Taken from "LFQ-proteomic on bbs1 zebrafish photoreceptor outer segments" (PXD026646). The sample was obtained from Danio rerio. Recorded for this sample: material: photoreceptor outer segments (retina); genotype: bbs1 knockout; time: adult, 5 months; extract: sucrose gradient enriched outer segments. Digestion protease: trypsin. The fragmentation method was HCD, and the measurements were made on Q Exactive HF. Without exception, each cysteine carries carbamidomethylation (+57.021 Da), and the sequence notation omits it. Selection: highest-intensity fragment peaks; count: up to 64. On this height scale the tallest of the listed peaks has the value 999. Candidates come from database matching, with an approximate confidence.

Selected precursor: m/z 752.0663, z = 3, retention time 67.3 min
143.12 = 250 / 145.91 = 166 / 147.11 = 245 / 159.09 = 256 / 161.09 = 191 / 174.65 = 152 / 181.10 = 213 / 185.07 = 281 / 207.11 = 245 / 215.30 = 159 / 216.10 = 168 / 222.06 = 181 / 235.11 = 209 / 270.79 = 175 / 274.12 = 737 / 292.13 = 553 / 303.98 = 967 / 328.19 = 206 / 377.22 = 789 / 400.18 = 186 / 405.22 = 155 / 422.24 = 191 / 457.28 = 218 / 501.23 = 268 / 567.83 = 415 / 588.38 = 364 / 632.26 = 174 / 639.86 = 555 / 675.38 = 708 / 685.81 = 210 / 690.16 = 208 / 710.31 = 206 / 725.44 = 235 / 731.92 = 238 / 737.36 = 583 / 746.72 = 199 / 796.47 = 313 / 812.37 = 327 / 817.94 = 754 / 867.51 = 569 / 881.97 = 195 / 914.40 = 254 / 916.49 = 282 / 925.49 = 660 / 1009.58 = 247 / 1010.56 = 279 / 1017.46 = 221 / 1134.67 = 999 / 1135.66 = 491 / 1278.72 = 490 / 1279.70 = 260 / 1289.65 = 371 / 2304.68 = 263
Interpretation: FSGISQGDLAGSPAVAAHGATVLK
Estimated probability: 0.99
Chemical formula: C99H160N28O32
Monoisotopic mass: 2253.1753 Da
Matched intensity: 56%
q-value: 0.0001
Protein: Myoglobin (mb, Q6VN46)
Organism: Danio rerio
Precursor neutral mass: 2253.177 Da
Residues whose order the peaks leave open: F1-S2, G7-D8, G11-S12, P13-V15, G19-L23
Peak assignments: y1 = 147.11; a2 = 207.11; internal SQ = 216.10; b2 = 235.11; b3-H2O = 274.12; b3 = 292.13; a4 = 377.22; b4 = 405.22; y12^2 = 567.83; y6 = 588.38; y14^2 = 639.86; y15^2 = 675.38; y7 = 725.44; y16^2 = 731.92; y8 = 796.47; y18^2 = 817.94; y9 = 867.51; y19^2 = 881.97; y20-H2O^2 = 916.49; y20^2 = 925.49; y22^2 = 1010.56; y12 = 1134.67; y14 = 1278.72